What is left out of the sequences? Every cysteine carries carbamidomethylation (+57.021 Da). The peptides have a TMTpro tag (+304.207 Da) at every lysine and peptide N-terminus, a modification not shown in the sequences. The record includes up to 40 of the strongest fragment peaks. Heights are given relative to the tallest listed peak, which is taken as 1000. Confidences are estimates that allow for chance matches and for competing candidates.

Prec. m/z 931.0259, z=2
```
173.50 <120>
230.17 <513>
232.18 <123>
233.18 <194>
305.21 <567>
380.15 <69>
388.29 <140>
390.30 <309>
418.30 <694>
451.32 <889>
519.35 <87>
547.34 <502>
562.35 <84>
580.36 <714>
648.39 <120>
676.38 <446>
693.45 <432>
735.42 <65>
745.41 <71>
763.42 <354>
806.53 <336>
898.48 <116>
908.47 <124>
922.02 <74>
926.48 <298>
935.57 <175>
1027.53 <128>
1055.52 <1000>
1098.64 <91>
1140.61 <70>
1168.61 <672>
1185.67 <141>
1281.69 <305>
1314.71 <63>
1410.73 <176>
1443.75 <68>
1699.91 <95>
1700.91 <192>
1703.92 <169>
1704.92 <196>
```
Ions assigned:
- 451.32: y_1
- 580.36: y_2
- 693.45: y_3
- 806.53: y_4
- 935.57: y_5
- 1098.64: y_6
- 1185.67: y_7
- 1314.71: y_8
- 1443.75: y_9
- 418.30: b_1
- 547.34: b_2
- 676.38: b_3
- 763.42: b_4
- 926.48: b_5
- 1055.52: b_6
- 1168.61: b_7
- 1281.69: b_8
- 1410.73: b_9
- 562.35: y_2-H2O
- 745.41: b_4-H2O
- 908.47: b_5-H2O
- 390.30: a_1
- 519.35: a_2
- 648.39: a_3
- 735.42: a_4
- 898.48: a_5
- 1027.53: a_6
- 1140.61: a_7
- 922.02: p-H2O++
- 380.15: ESY internal
- 305.21: whole tag
Best candidate: LEESYELIEK, 99%
Molecular formula: C72[13C]14H139N13[15N]4O27
Share of listed intensity explained: 84%
Bonds covered: 9 of 9
Taxon: Rattus norvegicus
Precursor neutral mass: 1860.037 Da

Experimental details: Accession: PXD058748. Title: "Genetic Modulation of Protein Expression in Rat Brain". Source species: Rattus norvegicus. Sample conditions: material: whole brain. Cleaved with trypsin. The spectra come from Orbitrap Fusion, and fragmentation was by HCD.